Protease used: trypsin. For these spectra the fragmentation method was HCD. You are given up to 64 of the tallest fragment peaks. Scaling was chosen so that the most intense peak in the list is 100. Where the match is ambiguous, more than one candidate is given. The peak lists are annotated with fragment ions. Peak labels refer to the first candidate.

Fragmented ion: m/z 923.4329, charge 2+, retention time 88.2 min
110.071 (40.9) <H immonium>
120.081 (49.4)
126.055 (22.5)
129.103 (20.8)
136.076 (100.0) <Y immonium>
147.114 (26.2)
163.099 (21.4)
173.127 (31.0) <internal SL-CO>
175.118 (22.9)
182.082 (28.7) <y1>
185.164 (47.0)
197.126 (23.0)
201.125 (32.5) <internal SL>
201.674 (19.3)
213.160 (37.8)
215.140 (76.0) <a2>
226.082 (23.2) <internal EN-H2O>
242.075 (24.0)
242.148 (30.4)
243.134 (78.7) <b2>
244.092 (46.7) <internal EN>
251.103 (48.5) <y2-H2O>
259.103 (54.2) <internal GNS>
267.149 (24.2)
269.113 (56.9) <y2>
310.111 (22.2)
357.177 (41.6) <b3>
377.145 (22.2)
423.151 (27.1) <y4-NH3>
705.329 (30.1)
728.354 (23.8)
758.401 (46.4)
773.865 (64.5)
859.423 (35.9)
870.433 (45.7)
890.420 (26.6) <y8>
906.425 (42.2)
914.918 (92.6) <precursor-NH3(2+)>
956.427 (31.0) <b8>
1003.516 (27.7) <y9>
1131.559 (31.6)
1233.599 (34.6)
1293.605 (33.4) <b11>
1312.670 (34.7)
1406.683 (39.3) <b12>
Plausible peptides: {"LENENENIHSLIGNSY": 0.99}
Precursor error: -1.5 ppm
Observed mass: 1844.851 Da
Residues the ladder does not order: L1-E2, E4-N7, H9-L11, G13-N14